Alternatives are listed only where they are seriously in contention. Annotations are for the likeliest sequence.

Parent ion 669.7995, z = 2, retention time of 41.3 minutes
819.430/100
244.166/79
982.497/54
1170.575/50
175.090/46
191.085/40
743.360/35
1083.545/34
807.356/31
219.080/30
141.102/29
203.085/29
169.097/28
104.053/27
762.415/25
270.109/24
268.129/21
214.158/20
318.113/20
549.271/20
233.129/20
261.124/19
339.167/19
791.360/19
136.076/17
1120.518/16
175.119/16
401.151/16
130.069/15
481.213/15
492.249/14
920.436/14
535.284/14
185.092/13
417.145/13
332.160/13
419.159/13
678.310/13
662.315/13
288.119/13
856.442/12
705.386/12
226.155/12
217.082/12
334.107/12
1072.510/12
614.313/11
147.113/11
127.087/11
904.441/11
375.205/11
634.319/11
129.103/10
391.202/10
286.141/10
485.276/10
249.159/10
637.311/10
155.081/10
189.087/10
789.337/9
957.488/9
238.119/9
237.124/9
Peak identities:
ion	m/z
y1 +K	147.11
y2 +P	244.17
y3 +M(ox)	391.20
y4 +T	492.25
y5 +G	549.27
y6 +E	678.31
y7 +E	807.36
y8 +I	920.44
b2 +MA	203.09
b3 +D	318.11
b4 +T	419.16
y1-H2O	129.10
y2-H2O	226.16
y5-CH4SO	485.28
y6-CH4SO	614.31
y7-CH4SO	743.36
y7-H2O	789.34
y8-CH4SO	856.44
y9-CH4SO	957.49
y10-CH4SO	1072.51
b4-H2O	401.15
a2	175.09
internal ADT-H2O	270.11
internal ADT	288.12
imm. M	104.05
Shortlist:
1. MADTIEEGTM(ox)PK [firm, 99%]
Modified residues: oxidation on M10; Elemental formula: C54H91N13O22S2; Monoisotopic mass: 1337.5843 Da; Precursor error: +0.1 ppm; Explained intensity: 39%; Backbone bonds with an ion: 10 of 11; Neutral mass: 1337.584 Da; Cleavage: one end was not made by the enzyme

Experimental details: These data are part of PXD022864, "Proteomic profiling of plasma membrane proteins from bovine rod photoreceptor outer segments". Species in the dataset: Bos taurus and Mus musculus. Sample details: material: retina serial section; section number: 2. Digestion enzyme: trypsin. Instrument = Q Exactive HF; fragmentation = HCD.